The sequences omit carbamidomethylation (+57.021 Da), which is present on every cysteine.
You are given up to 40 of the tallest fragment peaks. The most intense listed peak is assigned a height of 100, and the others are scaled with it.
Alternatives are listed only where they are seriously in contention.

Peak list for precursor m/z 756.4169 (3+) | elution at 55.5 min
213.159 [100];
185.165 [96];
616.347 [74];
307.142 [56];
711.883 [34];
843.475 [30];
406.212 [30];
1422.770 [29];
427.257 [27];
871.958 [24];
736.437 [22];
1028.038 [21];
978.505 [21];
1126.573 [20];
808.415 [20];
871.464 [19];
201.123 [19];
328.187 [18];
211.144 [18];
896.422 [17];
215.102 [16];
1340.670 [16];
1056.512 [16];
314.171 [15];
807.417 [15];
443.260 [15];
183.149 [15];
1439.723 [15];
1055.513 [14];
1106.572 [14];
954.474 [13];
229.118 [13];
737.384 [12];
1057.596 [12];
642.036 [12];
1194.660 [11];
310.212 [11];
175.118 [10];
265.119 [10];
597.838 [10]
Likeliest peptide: VLVDVATFPMHTIGAVPIVCK
Estimated confidence: 0.99
PTMs: only the fixed ones | Chemical formula: C104H171N25O27S2 | Calculated mass: 2266.2218 Da | Intensity explained: 69% | Bond coverage: 11 of 20 | From protein: Endonuclease domain containing 1 (ENDOD1, A0A8C0NW49) | Precursor neutral mass: 2266.229 Da
Annotation:
183.149 → int(PI-CO)
185.165 → a2
211.144 → int(PI)
213.159 → b2
215.102 → int(VD)
307.142 → y2
310.212 → int(VPI)
314.171 → int(VDV)
328.187 → int(LVD)
406.212 → y3
427.257 → b4
597.838 → y11²⁺
616.347 → y5
711.883 → y13²⁺
843.475 → y8
871.464 → y16²⁺
978.505 → y18²⁺
1028.038 → y19²⁺
1057.596 → y10
1194.660 → y11
1422.770 → y13

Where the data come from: Sample: Canis lupus lupus. Conditions of this sample: material: periodontal ligament stem cells. Digestion protease: trypsin. The experiment used Q Exactive as its mass spectrometer.